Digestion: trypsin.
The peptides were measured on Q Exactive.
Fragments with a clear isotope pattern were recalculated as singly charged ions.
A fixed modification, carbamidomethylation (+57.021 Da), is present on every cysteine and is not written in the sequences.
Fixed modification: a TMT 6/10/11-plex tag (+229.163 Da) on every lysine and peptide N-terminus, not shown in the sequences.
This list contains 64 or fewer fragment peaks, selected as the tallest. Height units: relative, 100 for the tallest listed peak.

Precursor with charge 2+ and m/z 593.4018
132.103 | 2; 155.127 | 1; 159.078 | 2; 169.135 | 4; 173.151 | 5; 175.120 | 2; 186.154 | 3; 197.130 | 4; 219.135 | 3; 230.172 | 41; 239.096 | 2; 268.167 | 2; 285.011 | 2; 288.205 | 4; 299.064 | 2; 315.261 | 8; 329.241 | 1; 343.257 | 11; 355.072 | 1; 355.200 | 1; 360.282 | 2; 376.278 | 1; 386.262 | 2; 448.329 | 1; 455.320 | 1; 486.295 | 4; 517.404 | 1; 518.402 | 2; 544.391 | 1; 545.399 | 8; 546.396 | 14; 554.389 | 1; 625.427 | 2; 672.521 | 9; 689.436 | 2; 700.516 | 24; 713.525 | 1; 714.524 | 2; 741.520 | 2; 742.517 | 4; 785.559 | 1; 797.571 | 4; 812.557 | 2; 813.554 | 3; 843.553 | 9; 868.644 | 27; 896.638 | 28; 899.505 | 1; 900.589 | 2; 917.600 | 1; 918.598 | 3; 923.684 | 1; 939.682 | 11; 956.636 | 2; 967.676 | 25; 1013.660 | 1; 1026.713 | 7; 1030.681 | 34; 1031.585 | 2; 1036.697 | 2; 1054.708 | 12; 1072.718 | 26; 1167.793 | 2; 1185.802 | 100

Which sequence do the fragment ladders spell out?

With a charge of 2+, the precursor at m/z 593.4018 amounts to 1184.789 Da as a neutral molecule.

y ions: C-terminus first, starting mass water plus a proton (19.018):
y1 132.103: +113.085 = L/I
y2 219.135: +87.032 = S
y ion 486.295: +267.160 = an open gap
y ion 843.553: +357.258 = K(+229.16)
From the end of the y ladder to the whole peptide (MH+): 342.24 = L/I with the terminal +229.16

b ions, from the N-terminus, starting at a proton (1.007):
b1 343.257: +342.250 = L/I with the terminal +229.16
b2 700.516: +357.259 = K(+229.16)
b3 797.571: +97.055 = P
b4 896.638: +99.067 = V
b5 967.676: +71.038 = A
b6 1054.708: +87.032 = S
Gap between the last b ion and the whole peptide (MH+, less water): 113.08 = L/I

The spectrum matches IKPVASL, whose calculated mass is 1184.790 Da. The mass differences alone cannot distinguish L from I.

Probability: 98%
Interpreted peaks:
y1 132.103
y2 219.135
y5 486.295
y6 843.553
b1 343.257
b2 700.516
b3 797.571
b4 896.638
b5 967.676
b6 1054.708
b6-H2O 1036.697
a1 315.261
a2 672.521
a4 868.644
a5 939.682
a6 1026.713
precursor 1185.802
internal PVA 268.167
internal PVAS 355.200
internal KPV 554.389
internal KPVA 625.427
whole tag 230.172